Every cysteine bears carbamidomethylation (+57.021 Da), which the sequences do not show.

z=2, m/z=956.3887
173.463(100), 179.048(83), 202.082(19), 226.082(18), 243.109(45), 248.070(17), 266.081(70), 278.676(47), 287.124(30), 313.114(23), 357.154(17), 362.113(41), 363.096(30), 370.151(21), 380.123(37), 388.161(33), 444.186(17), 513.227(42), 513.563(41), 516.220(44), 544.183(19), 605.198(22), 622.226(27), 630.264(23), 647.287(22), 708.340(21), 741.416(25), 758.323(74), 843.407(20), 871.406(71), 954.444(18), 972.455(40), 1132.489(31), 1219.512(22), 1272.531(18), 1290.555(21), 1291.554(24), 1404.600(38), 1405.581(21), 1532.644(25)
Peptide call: YSHQGGQITCSANQNSC, 99%
PTMs: only the fixed ones
Molecular formula: C74H114N26O30S2
Intensity explained: 70%
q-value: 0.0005
Precursor neutral mass: 1910.763 Da
Cleavage: one end was not made by the enzyme
Labelled peaks:
m/z 179.048: y1
m/z 202.082: internal-NS
m/z 243.109: internal-NQ
m/z 248.070: y2-H2O
m/z 266.081: y2
m/z 357.154: internal-NQN
m/z 362.113: y3-H2O
m/z 363.096: y3-NH3
m/z 370.151: b3-H2O
m/z 380.123: y3
m/z 388.161: b3
m/z 444.186: internal-NQNS
m/z 516.220: b4
m/z 605.198: y5-NH3
m/z 622.226: y5
m/z 630.264: b6
m/z 758.323: b7
m/z 843.407: a8
m/z 871.406: b8
m/z 954.444: b9-H2O
m/z 972.455: b9
m/z 1132.489: b10
m/z 1219.512: b11
m/z 1272.531: b12-H2O
m/z 1290.555: b12
m/z 1291.554: b12 iso1
m/z 1404.600: b13
m/z 1532.644: b14

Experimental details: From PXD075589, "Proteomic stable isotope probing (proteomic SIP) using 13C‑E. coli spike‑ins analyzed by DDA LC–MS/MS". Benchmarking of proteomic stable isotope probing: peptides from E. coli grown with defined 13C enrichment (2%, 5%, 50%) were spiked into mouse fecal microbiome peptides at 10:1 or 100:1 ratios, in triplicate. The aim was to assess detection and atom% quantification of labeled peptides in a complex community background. Conditions of this sample: organism: mouse gut microbiome with Escherichia coli spike-in; material: feces peptides spiked with E. coli peptides; treatment: 13C-labeled E. coli peptide spike-in; dose: 2 atom% 13C. Protein digestion was performed with trypsin. Precursors were fragmented using HCD; instrument: Orbitrap Fusion.